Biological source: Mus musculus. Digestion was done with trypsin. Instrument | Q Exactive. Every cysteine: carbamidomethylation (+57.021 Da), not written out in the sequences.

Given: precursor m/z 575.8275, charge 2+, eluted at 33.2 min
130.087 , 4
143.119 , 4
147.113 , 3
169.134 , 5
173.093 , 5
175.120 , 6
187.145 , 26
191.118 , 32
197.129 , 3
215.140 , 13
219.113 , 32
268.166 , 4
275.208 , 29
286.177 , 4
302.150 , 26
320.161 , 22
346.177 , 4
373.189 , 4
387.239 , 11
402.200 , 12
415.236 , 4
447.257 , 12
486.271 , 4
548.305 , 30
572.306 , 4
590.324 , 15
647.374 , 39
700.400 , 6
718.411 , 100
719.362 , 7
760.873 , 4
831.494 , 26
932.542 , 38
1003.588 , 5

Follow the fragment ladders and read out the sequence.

The precursor at m/z 575.8275, charge 2+, has a neutral mass of 1149.640 Da.

y series, C-terminal residue first, counted from water plus a proton (19.018):
y1 147.113: +128.095 = K
y2 275.208: +128.095 = K
y4 447.257: +172.049 = maybe D + G; order not shown
y5 548.305: +101.048 = T
y6 647.374: +99.069 = V
y7 718.411: +71.037 = A
y8 831.494: +113.083 = L/I
y9 932.542: +101.048 = T
y10 1003.588: +71.046 = A
Spacing between the final y ion and MH+: 147.06 = F

b series, reading in from the N-terminus, initial value a proton (1.007):
b2 219.113: +218.106 = maybe A + F; order not shown
b3 320.161: +101.048 = T

Sequence with mass gaps: FATLAVT<172.049>KK. L stands for leucine or isoleucine, which have the same mass.

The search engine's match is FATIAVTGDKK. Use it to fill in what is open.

172.049 Da is GD, whose residues add up to 172.048.
Total: 1149.639 Da calculated, 1149.640 Da from the precursor.

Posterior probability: 0.99
What each peak is:
- y7, 718.411
- y6, 647.374
- y9, 932.542
- a2, 191.118
- b2, 219.113
- y5, 548.305
- y2, 275.208
- y8, 831.494
- b3-H2O, 302.150
- int TI-CO, 187.145
- b3, 320.161
- int TI, 215.140
- y4, 447.257
- int TGDK, 402.200
- y7-H2O, 700.400
- int AT, 173.093
- y10, 1003.588
- b5-H2O, 486.271
- int ATI, 286.177
- b4-H2O, 415.236
- y1-NH3, 130.087
- int ATI-H2O, 268.166
- int TI-H2O, 197.129
- y1, 147.113